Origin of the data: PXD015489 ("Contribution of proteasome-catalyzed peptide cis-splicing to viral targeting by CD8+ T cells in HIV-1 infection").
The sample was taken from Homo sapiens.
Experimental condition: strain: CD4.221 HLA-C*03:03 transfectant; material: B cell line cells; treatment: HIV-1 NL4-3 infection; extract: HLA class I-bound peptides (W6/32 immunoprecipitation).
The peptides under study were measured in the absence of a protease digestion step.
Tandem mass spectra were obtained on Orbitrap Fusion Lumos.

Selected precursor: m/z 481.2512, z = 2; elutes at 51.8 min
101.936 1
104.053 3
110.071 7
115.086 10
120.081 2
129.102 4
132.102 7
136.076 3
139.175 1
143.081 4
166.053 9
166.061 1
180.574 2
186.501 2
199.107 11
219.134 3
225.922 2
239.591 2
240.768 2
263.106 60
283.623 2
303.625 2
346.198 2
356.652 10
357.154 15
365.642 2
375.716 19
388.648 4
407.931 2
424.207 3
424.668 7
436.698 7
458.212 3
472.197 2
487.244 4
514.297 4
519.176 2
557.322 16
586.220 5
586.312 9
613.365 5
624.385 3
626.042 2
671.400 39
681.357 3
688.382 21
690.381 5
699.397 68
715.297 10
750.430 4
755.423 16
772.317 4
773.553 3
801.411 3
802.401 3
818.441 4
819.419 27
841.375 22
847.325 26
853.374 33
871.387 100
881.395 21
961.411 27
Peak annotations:
ion	m/z
y1 +M(ox)	166.053
y2 +P	263.106
y6	688.382
y7 +M	819.419
b2 +AA	143.081
b5 +MGR	487.244
b6 +V	586.312
b7 +L	699.397
y2-CH4SO	199.107
y6-CH4SO	624.385
y7-CH4SO	755.423
y7-NH3	802.401
a2	115.086
a7	671.400
imm. M	104.053
Best hit: AAMGRVLPM(ox) (0.99)
Mods: oxidation on M9 | Explained intensity: 41% | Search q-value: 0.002 | Protein's organism: Homo sapiens | Measured neutral mass: 960.488 Da | Order taken from the database: G4-R5